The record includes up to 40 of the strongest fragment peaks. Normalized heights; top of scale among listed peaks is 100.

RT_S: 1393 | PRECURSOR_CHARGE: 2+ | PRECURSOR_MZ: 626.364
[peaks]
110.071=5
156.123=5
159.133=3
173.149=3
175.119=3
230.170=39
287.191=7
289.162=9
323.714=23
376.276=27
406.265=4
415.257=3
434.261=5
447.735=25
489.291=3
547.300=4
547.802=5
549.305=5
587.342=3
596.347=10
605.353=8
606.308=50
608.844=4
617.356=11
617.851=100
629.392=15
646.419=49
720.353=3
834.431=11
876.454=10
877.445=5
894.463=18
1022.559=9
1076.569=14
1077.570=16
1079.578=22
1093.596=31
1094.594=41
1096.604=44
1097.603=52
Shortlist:
  [TMT6plex]-GFGDNRK[TMT6plex]: 95%
Formula: C49[13C]8H92N14[15N]2O15
Share of listed intensity explained: 45%
Backbone bonds with an ion: 5 of 6
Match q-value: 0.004
Protein match: 60 kDa heat shock protein, mitochondrial (Hspd1, P63038)
Fragment assignments:
y1 376.276
y3 646.419
b1 287.191
b2 434.261
b4 606.308
b5 720.353
b6 876.454
y3-NH3 629.392
a2 406.265
parent-H2O^2 617.356
parent-NH3^2 617.851
cleaved tag 230.170

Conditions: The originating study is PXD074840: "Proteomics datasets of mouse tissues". Material from Mus musculus was analysed. Sample conditions: strain: C57BL/6N; sex: male and female mixed in TMT set. Proteins were proteolysed with trypsin. Data were collected with HCD fragmentation on Orbitrap Exploris 240.